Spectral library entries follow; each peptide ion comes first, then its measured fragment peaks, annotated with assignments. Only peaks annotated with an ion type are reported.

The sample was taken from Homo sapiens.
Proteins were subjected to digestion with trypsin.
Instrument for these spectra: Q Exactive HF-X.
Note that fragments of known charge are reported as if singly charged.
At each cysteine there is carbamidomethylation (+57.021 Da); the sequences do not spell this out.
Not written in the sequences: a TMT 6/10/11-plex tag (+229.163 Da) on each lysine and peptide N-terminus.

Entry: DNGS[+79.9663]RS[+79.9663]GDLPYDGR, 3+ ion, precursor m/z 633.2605
1) 112.087	7% immonium R-NH3
2) 158.092	9% y(1)-NH3
3) 175.119	13% y(1)
4) 215.114	7% y(2)-NH3
5) 230.170	47% intact tag
6) 232.141	100% y(2)
7) 345.197	13% b(1)
8) 376.150	8% int. PYD
9) 459.240	4% b(2)
10) 510.231	5% y(4)
11) 607.284	31% y(5)
12) 720.368	27% y(6)
13) 741.385	9% b(5)-H3PO4
14) 1080.431	27% b(8)-H3PO4
15) 1193.515	7% b(9)-H3PO4
Probability: 0.99